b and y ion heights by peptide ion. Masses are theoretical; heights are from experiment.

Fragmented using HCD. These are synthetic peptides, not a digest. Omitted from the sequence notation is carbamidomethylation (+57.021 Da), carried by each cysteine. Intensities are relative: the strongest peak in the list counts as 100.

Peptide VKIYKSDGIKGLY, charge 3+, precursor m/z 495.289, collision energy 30
Masse 182.081, Int. 46 [y1];
Masse 228.171, Int. 26 [b2];
Masse 295.165, Int. 6 [y2];
Masse 341.255, Int. 9 [b3];
Masse 352.187, Int. 3 [y3];
Masse 417.740, Int. 3 [b7^2];
Masse 480.282, Int. 19 [y4];
Masse 490.774, Int. 35 [y9^2];
Masse 504.318, Int. 2 [b4];
Masse 566.840, Int. 3 [b10^2];
Masse 572.306, Int. 36 [y10^2];
Masse 593.366, Int. 4 [y5];
Masse 595.351, Int. 8 [b11^2];
Masse 628.848, Int. 100 [y11^2];
Masse 632.413, Int. 2 [b5];
Masse 650.387, Int. 14 [y6];
Masse 651.893, Int. 10 [b12^2];
Masse 692.895, Int. 37 [y12^2];
Masse 765.414, Int. 9 [y7];
Masse 852.446, Int. 26 [y8];
Masse 980.541, Int. 15 [y9];
Masse 1004.578, Int. 1 [b9];
Masse 1143.604, Int. 4 [y10]

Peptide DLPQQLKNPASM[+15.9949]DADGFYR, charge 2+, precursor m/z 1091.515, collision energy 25
Masse 542.272, Int. 44 [y4];
Masse 582.288, Int. 11 [b5];
Masse 695.372, Int. 22 [b6];
Masse 728.336, Int. 22 [y6];
Masse 937.510, Int. 33 [b8];
Masse 977.460, Int. 100 [y17^2];
Masse 1034.002, Int. 67 [y18^2];
Masse 1245.521, Int. 56 [y11];
Masse 1359.563, Int. 44 [y12];
Masse 1454.694, Int. 11 [b13];
Masse 1487.658, Int. 22 [y13];
Masse 1640.758, Int. 11 [b15]

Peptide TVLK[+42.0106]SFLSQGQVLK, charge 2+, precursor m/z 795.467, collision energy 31
Masse 147.113, Int. 10 [y1];
Masse 201.123, Int. 46 [b2];
Masse 260.197, Int. 11 [y2];
Masse 314.207, Int. 9 [b3];
Masse 359.265, Int. 9 [y3];
Masse 484.313, Int. 7 [b4];
Masse 487.324, Int. 3 [y4];
Masse 544.345, Int. 19 [y5];
Masse 571.345, Int. 3 [b5];
Masse 616.338, Int. 1 [b11^2];
Masse 638.867, Int. 5 [y11^2];
Masse 672.404, Int. 13 [y6];
Masse 695.409, Int. 2 [y12^2];
Masse 718.413, Int. 3 [b6];
Masse 759.436, Int. 42 [y7];
Masse 872.520, Int. 32 [y8];
Masse 1019.588, Int. 33 [y9];
Masse 1106.620, Int. 100 [y10];
Masse 1231.668, Int. 18 [b11];
Masse 1276.726, Int. 30 [y11];
Masse 1389.810, Int. 16 [y12]

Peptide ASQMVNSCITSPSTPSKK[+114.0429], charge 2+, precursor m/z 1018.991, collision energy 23
Masse 261.156, Int. 18 [y1];
Masse 287.135, Int. 13 [b3];
Masse 418.175, Int. 23 [b4];
Masse 517.244, Int. 23 [b5];
Masse 573.336, Int. 91 [y4];
Masse 631.287, Int. 9 [b6];
Masse 674.383, Int. 13 [y5];
Masse 718.319, Int. 10 [b7];
Masse 858.468, Int. 100 [y7];
Masse 875.927, Int. 21 [y15^2];
Masse 939.956, Int. 22 [y16^2];
Masse 945.500, Int. 47 [y8];
Masse 991.434, Int. 26 [b9];
Masse 1046.548, Int. 50 [y9];
Masse 1092.481, Int. 21 [b10];
Masse 1159.632, Int. 17 [y10];
Masse 1179.513, Int. 29 [b11];
Masse 1319.662, Int. 19 [y11];
Masse 1406.694, Int. 32 [y12];
Masse 1464.646, Int. 21 [b14];
Masse 1520.737, Int. 55 [y13];
Masse 1619.806, Int. 9 [y14]